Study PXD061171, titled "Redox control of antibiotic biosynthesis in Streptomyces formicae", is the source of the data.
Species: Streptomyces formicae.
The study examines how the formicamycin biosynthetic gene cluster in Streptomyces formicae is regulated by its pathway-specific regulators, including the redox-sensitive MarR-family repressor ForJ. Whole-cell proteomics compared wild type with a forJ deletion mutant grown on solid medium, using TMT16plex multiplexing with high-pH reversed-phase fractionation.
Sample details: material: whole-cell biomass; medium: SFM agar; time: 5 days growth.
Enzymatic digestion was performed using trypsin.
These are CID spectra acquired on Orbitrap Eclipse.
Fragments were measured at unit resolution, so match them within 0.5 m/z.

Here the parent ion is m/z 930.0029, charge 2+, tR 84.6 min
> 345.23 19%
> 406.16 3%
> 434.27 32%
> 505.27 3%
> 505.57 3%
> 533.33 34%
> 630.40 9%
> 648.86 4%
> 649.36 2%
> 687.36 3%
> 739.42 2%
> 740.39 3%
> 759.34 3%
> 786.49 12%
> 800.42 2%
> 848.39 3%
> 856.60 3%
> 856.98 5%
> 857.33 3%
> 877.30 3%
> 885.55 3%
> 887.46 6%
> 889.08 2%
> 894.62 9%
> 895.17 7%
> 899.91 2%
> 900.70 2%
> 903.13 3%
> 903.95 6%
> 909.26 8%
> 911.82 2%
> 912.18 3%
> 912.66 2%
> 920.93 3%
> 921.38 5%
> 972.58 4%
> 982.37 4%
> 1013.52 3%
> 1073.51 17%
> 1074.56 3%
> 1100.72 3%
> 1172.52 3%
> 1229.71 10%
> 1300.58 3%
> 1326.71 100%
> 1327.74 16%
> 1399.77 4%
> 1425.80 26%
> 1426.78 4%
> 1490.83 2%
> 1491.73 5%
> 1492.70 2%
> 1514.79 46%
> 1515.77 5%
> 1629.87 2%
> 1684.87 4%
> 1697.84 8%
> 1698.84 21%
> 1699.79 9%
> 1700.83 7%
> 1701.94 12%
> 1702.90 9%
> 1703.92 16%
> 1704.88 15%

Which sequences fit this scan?
[+304.2071]-EVPGVWQEAVDGIR (near certain, 99%)

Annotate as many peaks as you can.
y12 = 1326.71 | b11 = 1514.79 | b2 = 533.33 | b1 = 434.27 | y13 = 1425.80 | y3 = 345.23 | y9 = 1073.51 | y12 iso1 = 1327.74 | b5 = 786.49 | b8 or y11 = 1229.71 | y6 or b3 = 630.40 | y8 = 887.46 | b11 iso1 = 1515.77 | b13 = 1684.87 | y13 iso1 = 1426.78 | b6 = 972.58 | b10 = 1399.77 | b4 = 687.36 | b7 = 1100.72 | y10 = 1172.52 | y7 = 759.34 | a2 = 505.27 | y9 iso1 = 1074.56 | b9 = 1300.58

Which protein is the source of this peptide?
DNA-binding protein (KY5_0337, A0A291Q1I0), residues 106 to 119.

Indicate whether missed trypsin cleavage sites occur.
Zero.

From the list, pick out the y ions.
y3, y7, y8, y9, y10, y12 and y13.

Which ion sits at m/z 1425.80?
Ion: y13. m/z: 1425.80. Corresponds to the last 13 residues (VPGVWQEAVDGIR), charge 1+.